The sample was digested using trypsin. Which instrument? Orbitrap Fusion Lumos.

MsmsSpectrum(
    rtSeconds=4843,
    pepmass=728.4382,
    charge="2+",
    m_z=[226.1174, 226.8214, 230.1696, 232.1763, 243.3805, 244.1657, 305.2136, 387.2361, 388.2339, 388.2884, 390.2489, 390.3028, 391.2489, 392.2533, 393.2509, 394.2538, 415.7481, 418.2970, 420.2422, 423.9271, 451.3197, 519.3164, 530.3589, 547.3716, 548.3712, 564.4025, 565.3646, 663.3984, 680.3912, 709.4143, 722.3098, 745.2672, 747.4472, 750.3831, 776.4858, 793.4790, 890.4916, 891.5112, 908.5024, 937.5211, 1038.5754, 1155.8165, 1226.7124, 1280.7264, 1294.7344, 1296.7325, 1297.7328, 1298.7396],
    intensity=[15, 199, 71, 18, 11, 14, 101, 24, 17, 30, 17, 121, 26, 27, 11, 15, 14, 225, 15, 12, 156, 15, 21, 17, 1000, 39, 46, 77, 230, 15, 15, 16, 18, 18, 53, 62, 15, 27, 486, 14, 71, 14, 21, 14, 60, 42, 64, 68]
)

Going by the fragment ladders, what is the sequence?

The precursor, m/z 728.4382 with charge state 2+, has neutral mass 1454.862 Da.

In the y series, reading runs from the C-terminus and begins at water plus a proton (19.018):
y1 451.3197: +432.3019 = K(+304.21)
y2 548.3712: +97.0515 = P
y3 663.3984: +115.0272 = D
y4 776.4858: +113.0874 = L/I
y5 891.5112: +115.0254 = D
y6 1038.5754: +147.0642 = F
Interval from the last y ion to the full peptide (MH+): 417.29 = L/I with the terminal +304.21

b-ion series, N-terminus onward, starting at 1.007 (a proton):
b1 418.2970: +417.2897 = L/I with the terminal +304.21
b2 565.3646: +147.0676 = F
b3 680.3912: +115.0266 = D
b4 793.4790: +113.0878 = L/I
b5 908.5024: +115.0234 = D
Gap between the last b ion and the whole peptide (MH+, less water): 529.36 = a gap, perhaps K(+304.21) + P

[+304.2071]-IFDLDPK[+304.2071] is the matched peptide, and its calculated mass is 1454.863 Da. The masses do not tell L from I, so that choice is not read from the ladders.

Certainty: 99%
Fragment matches:
* 305.2136 = intact tag
* 390.3028 = a1
* 418.2970 = b1
* 451.3197 = y1
* 530.3589 = y2-H2O
* 548.3712 = y2
* 565.3646 = b2
* 663.3984 = y3
* 680.3912 = b3
* 776.4858 = y4
* 793.4790 = b4
* 890.4916 = b5-H2O
* 891.5112 = y5
* 908.5024 = b5
* 1038.5754 = y6